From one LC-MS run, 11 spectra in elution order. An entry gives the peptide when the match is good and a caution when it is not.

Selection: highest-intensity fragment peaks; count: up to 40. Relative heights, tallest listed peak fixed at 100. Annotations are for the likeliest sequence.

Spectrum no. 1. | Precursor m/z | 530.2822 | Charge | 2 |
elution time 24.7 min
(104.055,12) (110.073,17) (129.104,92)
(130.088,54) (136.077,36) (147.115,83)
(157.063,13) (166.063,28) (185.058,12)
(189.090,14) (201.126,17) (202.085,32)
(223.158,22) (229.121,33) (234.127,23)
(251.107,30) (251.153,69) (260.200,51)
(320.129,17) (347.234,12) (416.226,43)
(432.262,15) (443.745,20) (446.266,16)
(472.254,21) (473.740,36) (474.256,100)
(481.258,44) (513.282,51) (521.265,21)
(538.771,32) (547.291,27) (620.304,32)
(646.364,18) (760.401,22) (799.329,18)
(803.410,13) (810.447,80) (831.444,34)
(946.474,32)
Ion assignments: 432.26 y3 +KER | 547.29 y4 +D | 646.36 y5 +V | 760.40 y6 +N | 831.44 y7 +A | 416.23 y7^2+ | 946.47 y8 +D | 473.74 y8^2+ | 229.12 b2 +ID | 201.13 a2
Proposed peptide: IDANVDKER (prob. 0.99)
Calculated mass: 1058.5356 Da

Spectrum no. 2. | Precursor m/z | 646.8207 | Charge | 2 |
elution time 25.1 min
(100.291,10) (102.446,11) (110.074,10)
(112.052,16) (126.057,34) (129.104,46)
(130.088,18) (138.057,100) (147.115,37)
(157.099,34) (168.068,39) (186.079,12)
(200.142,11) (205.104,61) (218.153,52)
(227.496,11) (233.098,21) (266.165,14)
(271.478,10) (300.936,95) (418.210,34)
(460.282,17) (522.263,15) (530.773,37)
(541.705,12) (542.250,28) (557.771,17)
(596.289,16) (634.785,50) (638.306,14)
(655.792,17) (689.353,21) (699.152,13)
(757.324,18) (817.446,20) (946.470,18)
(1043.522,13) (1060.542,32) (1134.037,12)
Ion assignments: 147.12 y1 +K | 218.15 y2 +A | 460.28 y4 +LE | 689.35 y6 +ND | 817.45 y7 +K | 1060.54 y9 +NE | 530.77 y9^2+ | 596.29 y10^2+ +M | 233.10 b2 +TM | 129.10 y1-H2O | 130.09 y1-NH3 | 200.14 y2-H2O | 1043.52 y9-NH3 | 522.26 y9-NH3^2+ | 205.10 a2 | 638.31 precursor-NH3^2+
Proposed peptide: TMNEKNDLEAK (prob. 0.99)
Calculated mass: 1291.6078 Da

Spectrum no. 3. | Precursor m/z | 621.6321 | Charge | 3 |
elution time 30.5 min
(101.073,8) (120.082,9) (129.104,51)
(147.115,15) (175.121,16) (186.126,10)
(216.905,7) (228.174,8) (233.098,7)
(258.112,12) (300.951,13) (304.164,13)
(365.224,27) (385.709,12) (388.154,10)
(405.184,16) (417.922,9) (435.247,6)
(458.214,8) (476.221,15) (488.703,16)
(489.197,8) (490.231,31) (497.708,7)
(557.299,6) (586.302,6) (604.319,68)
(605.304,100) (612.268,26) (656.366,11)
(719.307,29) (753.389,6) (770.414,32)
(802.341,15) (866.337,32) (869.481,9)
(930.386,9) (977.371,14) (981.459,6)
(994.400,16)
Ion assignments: 175.12 y1 +R | 304.16 y2 +E | 490.23 y4 +GE | 719.31 y6 +ND | 866.34 y7 +M[+15.9949] | 994.40 y8 +Q | 497.71 y8^2+ | 228.17 b2 +VK | 656.37 b6 | 770.41 b7 +N | 385.71 b7^2+ | 869.48 b8 +V | 435.25 b8^2+ | 802.34 y7-CH4SO | 977.37 y8-NH3 | 488.70 y8-H2O^2+ | 489.20 y8-NH3^2+ | 753.39 b7-NH3 | 101.07 immonium Q
Proposed peptide: VKEEGLNVQM[+15.9949]NDGEER (prob. 0.99)
Calculated mass: 1861.8476 Da

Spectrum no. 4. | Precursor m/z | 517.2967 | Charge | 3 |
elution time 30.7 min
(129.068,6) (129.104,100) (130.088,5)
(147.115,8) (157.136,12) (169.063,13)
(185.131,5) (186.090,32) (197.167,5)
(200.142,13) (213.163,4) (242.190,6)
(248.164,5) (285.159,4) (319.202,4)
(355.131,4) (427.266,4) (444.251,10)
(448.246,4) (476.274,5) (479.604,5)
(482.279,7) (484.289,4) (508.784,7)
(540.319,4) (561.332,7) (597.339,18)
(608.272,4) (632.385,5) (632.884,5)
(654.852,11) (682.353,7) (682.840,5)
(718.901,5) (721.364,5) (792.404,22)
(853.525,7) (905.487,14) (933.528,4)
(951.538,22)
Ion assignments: 147.12 y1 +K | 444.25 y4 +PAE | 853.53 y8 | 427.27 y8^2+ | 484.29 y9^2+ +N | 597.34 y11^2+ +PE | 654.85 y12^2+ +D | 718.90 y13^2+ +K | 479.60 y13^3+ | 242.19 b2 +IK | 129.10 y1-H2O | 130.09 y1-NH3
Proposed peptide: IKDPENPAKLPAEK (prob. 0.99)
Calculated mass: 1548.8512 Da

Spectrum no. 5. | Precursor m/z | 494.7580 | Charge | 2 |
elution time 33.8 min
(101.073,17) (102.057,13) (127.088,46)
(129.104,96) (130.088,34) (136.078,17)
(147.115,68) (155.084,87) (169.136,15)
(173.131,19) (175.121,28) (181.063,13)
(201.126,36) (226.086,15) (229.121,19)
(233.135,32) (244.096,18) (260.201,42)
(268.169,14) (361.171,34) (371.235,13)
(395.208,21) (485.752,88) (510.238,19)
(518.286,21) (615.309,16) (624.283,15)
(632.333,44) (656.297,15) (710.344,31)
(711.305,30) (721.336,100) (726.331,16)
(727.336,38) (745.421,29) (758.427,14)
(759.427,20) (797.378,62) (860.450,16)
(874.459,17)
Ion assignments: 147.12 y1 +K | 260.20 y2 +L | 518.29 y4 +EE | 632.33 y5 +N | 745.42 y6 +L | 860.45 y7 +D | 244.10 b2 +QD | 129.10 y1-H2O | 130.09 y1-NH3 | 371.24 y3-H2O | 615.31 y5-NH3 | 226.09 b2-H2O | 711.31 b6-H2O | 101.07 a1 | 485.75 precursor-H2O^2+ | 102.06 immonium E
Proposed peptide: QDLNEELK (prob. 0.99)
Calculated mass: 987.4873 Da

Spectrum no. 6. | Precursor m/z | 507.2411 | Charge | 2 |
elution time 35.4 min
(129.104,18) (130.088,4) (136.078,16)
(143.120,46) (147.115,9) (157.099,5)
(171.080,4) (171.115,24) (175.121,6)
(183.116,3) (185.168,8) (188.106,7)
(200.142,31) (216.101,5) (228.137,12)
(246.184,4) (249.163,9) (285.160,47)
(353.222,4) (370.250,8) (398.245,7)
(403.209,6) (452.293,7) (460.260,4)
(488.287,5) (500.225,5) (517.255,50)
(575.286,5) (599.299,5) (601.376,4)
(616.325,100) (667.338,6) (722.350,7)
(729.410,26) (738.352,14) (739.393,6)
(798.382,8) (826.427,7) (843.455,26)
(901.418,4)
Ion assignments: 147.12 y1 +K | 246.18 y2 +V | 667.34 y5 +EEY | 798.38 y6 +M | 216.10 b2 +NT | 129.10 y1-H2O | 130.09 y1-NH3 | 188.11 a2 | 136.08 immonium Y
Proposed peptide: NTMEEYVK (prob. 0.90)
Calculated mass: 1012.4535 Da
Likely interfering peptide: GLNIVNNNR [z=2] - 171.12 b2 | 175.12 y1 | 285.16 b3 | 398.25 b4 | 403.21 y3 | 517.26 y4 | 616.33 y5 | 729.41 y6 | 843.46 y7

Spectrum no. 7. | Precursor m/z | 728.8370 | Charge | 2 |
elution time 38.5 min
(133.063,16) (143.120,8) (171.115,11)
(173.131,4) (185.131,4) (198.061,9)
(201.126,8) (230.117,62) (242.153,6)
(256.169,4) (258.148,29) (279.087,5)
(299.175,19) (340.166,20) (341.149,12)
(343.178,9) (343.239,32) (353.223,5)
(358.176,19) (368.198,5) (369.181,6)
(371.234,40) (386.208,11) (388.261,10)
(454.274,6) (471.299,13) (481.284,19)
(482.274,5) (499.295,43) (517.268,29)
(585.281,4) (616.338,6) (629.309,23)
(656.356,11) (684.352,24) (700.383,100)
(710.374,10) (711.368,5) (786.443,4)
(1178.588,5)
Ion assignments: 517.27 y5 | 616.34 y6 +V | 786.44 y8 +AV | 1178.59 y12 | 279.09 b2 +M[+15.9949]M
Proposed peptide: M[+15.9949]MGDGYAVVPTDGK (prob. 0.45); MM[+15.9949]GDGYAVVPTDGK (prob. 0.45)
These differ only in where the modification sits.

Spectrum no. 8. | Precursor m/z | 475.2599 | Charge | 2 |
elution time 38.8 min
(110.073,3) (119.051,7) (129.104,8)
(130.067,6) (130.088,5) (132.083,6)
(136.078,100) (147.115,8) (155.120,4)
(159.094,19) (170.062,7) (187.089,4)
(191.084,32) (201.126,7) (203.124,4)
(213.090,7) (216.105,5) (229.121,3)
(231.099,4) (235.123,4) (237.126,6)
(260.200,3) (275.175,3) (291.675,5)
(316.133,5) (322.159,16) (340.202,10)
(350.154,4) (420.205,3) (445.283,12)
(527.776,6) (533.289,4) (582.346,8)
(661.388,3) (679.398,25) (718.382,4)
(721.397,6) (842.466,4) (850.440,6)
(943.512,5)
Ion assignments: 147.12 y1 +K | 275.18 y3 +GA | 721.40 y7 | 850.44 y8 +E | 229.12 b2 +VE | 129.10 y1-H2O | 130.09 y1-NH3 | 201.13 a2
Proposed peptide: VEDAFIGAK (prob. 0.90)
Calculated mass: 948.4916 Da
Likely interfering peptide: YWETYPHGQLK [z=3] - 260.20 y2 | 350.15 b2 | 445.28 y4 | 582.35 y5 | 679.40 y6 | 842.47 y7 | 943.51 y8

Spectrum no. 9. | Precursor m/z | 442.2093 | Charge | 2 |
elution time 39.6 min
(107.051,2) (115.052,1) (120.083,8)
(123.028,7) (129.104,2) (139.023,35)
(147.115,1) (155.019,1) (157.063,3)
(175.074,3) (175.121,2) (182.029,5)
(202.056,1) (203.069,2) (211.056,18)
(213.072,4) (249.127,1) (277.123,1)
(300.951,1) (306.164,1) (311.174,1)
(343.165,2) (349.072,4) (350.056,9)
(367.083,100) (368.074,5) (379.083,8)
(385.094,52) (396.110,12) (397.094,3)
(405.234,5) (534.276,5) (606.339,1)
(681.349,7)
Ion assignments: 175.12 y1 +R | 306.16 y2 +M | 405.23 y3 +V | 534.28 y4 +E | 681.35 y5 +F | 203.07 b2 +SD | 175.07 a2 | 120.08 immonium F
Proposed peptide: SDFEVMR (prob. 0.90)
Calculated mass: 882.3906 Da

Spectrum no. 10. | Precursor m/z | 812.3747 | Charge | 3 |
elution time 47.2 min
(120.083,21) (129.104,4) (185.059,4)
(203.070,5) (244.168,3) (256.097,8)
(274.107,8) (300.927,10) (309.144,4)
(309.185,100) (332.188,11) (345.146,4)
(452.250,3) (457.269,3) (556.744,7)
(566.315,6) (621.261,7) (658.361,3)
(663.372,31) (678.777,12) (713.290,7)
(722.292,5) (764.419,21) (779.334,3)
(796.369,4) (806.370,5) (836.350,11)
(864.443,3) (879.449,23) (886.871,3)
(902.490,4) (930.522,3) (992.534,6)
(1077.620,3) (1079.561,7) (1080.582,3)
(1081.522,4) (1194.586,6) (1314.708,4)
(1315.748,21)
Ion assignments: 566.32 y4 | 663.37 y5 +P | 332.19 y5^2+ | 764.42 y6 +T | 879.45 y7 +D | 992.53 y8 +L | 1079.56 y9 +S | 1194.59 y10 +D | 203.07 b2 +DS | 274.11 b3 +A | 345.15 b4 +A | 796.37 b8 | 556.74 b11^2+ +SND | 621.26 b12^2+ +E | 678.78 b13^2+ +D | 722.29 b14^2+ +S | 836.35 b16^2+ +LD | 886.87 b17^2+ +T | 185.06 b2-H2O | 256.10 b3-H2O | 779.33 b8-NH3 | 713.29 b14-H2O^2+ | 806.37 precursor-H2O^3+ | 120.08 immonium F
Proposed peptide: DSAAEKGHSNDEDSLDTPPFFR (prob. 0.99)
Calculated mass: 2434.0673 Da

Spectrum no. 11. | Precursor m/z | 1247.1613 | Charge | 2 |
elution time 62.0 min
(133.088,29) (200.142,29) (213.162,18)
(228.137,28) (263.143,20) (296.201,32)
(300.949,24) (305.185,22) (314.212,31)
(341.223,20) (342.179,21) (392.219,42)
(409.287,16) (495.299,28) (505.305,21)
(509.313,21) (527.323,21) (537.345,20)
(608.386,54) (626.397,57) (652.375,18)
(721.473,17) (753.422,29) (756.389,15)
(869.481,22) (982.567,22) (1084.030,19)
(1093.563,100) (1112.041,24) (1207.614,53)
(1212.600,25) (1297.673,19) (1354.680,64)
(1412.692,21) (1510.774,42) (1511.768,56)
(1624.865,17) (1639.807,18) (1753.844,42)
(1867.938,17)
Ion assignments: 1412.69 y11 | 1511.77 y12 +V | 756.39 b7
Proposed peptide: LDEIVDALIVYDQTEKLEQMK (prob. 0.60)

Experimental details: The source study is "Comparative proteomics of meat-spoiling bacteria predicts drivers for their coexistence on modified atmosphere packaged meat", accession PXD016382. Recorded for this sample: material: bacterial cells; medium: meat simulation medium; time: exponential growth phase. Digest: trypsin. Which instrument and fragmentation? Q Exactive HF-X and HCD.